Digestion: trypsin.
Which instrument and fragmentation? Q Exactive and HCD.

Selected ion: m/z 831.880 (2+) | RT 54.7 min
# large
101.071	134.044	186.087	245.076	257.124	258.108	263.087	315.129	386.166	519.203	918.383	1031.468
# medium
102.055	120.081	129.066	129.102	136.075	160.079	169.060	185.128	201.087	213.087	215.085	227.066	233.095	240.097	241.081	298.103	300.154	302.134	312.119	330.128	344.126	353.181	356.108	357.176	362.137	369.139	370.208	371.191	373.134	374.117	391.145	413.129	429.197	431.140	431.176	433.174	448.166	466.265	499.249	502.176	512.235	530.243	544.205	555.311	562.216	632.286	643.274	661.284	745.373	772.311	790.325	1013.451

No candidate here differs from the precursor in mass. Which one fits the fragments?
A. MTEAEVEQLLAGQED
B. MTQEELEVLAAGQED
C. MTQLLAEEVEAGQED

Answer: A
Matching the b and y ions to the spectrum gives 15 for A, 6 for B and 6 for C.

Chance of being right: 0.99
Annotation: y2-18 = 245.076 | internal-GQ = 186.087 | b9 = 1031.468 | y2 = 263.087 | internal-AGQ = 257.124 | internal-EQ = 258.108 | y1 = 134.044 | b8 = 918.383 | imm Q = 101.071 | internal-AGQE = 386.166 | y5 = 519.203 | internal-GQE = 315.129 | y4-17 = 431.140 | b6 = 661.284 | b5 = 562.216 | y3-18 = 373.134 | internal-AG = 129.066 | y6 = 632.286 | y4 = 448.166 | b3-18 = 344.126 | b4 = 433.174 | b9-18 = 1013.451 | internal-EQL = 371.191 | internal-VEQ = 357.176 | internal-EQ-18 = 240.097 | b3 = 362.137 | internal-EQL-18 = 353.181 | b5-18 = 544.205 | internal-TEA = 302.134 | b2 = 233.095 | b6-18 = 643.274 | b7 = 790.325 | b2-18 = 215.085 | internal-LAGQ = 370.208 | y5-17 = 502.176 | y3 = 391.145 | internal-TEAE = 431.176 | imm E = 102.055 | internal-EA = 201.087 | internal-EAE = 330.128 | internal-LA = 185.128 | y7 = 745.373 | internal-EAEV = 429.197 | internal-EAE-18 = 312.119 | internal-AEV = 300.154 | b7-18 = 772.311 | y3-17 = 374.117